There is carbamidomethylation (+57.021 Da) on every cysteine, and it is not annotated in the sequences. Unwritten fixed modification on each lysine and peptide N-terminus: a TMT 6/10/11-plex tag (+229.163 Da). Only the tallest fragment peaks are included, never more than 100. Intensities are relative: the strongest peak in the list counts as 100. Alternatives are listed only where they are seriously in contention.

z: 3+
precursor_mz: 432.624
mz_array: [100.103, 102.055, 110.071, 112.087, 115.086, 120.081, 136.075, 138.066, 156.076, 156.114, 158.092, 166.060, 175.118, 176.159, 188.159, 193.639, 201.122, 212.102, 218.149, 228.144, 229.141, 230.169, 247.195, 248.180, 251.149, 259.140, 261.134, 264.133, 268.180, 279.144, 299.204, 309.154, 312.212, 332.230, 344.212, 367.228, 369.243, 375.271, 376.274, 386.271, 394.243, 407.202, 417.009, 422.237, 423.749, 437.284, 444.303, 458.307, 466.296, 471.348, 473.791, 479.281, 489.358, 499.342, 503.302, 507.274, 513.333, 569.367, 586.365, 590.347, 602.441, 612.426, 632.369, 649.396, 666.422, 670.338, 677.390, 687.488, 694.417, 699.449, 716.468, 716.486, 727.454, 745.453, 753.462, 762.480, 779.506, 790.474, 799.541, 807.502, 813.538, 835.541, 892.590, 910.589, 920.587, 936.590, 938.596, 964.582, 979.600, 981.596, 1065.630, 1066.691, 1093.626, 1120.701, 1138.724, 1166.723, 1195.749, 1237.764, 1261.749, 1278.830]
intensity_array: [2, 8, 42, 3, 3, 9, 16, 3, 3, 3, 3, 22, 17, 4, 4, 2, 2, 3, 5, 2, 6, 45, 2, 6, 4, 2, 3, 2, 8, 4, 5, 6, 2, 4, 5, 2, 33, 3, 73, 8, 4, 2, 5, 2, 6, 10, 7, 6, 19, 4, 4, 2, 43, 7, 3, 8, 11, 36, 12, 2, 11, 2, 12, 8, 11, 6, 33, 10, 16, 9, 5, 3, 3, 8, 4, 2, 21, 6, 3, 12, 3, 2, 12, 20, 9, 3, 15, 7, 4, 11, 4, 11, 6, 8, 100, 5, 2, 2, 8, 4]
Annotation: immonium R-NH3 (112.09), b1++ (193.64), intact tag (230.17), int PPN (309.15), y1+ (376.27), b1+ (386.27), int PPNI (422.24), b2-NH3+ (466.30), y2-H2O+ (471.35), y2+ (489.36), y3+ (602.44), a4+ (666.42), b4-NH3+ (677.39), b4+ (694.42), y4+ (716.49), a5+ (779.51), b5-NH3+ (790.47), b5+ (807.50), y5+ (813.54), a6+ (892.59), y6+ (910.59), b6+ (920.59)
Best hit: RPPNIIK
Conf.: very high, 99%
Mods: only the fixed ones
Calculated monoisotopic mass: 1294.8491 Da
Matched intensity: 37%
Cleavages seen: 6 of 6
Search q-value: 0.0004
Observed mass: 1294.850 Da

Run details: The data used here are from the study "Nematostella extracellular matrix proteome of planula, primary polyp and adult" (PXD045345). Derived from Nematostella vectensis. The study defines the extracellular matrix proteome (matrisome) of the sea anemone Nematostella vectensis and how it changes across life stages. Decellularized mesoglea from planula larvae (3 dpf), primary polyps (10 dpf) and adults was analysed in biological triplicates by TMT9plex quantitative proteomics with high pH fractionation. The digestion used trypsin. For these measurements the instrument was Q Exactive.